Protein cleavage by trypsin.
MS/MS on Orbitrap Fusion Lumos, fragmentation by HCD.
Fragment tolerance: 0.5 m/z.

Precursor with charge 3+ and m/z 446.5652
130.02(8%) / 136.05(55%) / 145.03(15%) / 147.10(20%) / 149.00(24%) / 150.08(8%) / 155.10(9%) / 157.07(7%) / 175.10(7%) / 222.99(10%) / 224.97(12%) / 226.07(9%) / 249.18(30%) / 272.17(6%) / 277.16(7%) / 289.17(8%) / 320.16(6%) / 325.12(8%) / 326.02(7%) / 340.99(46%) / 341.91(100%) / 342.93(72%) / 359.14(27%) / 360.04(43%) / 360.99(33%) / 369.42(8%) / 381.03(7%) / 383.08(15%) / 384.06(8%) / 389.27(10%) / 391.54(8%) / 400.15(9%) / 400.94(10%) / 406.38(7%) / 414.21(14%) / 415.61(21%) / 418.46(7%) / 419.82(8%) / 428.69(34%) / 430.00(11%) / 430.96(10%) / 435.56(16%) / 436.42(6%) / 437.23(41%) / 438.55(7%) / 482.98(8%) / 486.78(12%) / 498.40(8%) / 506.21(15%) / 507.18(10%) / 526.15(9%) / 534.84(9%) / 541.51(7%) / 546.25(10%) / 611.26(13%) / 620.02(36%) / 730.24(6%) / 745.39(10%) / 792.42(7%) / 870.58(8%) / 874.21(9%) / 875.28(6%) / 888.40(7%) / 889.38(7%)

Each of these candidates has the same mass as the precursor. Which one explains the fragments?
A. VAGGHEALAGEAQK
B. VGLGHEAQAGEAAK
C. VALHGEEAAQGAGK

Answer: B

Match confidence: 0.99
Peak annotations:
147.10 y1 +K
289.17 y3 +AA
546.25 y6 +AGE
745.39 y8 +AQ
506.21 y10(2+) +HE
534.84 y11(2+) +G
620.02 y13(2+) +GL
157.07 b2 +VG
792.42 b8
130.02 y1-NH3
272.17 y3-NH3
400.15 y4-H2O